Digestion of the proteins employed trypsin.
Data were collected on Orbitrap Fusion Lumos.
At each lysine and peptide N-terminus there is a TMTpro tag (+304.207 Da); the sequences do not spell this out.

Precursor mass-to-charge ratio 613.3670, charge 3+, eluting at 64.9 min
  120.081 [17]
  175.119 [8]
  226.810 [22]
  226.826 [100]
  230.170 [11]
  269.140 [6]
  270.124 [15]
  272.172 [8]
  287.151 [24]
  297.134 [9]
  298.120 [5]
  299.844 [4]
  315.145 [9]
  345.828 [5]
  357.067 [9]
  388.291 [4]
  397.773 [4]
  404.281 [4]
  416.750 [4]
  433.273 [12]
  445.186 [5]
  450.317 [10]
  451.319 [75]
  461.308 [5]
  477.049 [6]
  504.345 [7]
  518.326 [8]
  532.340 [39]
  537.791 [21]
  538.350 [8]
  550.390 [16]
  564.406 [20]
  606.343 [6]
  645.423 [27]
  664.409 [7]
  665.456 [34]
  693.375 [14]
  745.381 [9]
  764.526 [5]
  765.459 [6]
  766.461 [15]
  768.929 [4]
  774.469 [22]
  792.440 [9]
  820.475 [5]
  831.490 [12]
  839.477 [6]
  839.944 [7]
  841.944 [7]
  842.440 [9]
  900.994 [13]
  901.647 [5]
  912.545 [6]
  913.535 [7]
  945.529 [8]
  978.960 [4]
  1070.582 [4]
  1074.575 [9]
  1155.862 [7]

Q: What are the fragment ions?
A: b1 (433.273); y1 (451.319); a2 (504.345); b2 (532.340); y2 (564.406); b3 (645.423); y3 (665.456); y4 (764.526); b4 (774.469); b5 (831.490); b6 (945.529); b7 (1074.575)

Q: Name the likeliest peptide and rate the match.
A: QVLEGNEVTLK [very high, 99%]

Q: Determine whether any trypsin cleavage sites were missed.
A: None were missed.

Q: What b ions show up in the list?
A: b1, b2, b3, b4, b5, b6 and b7.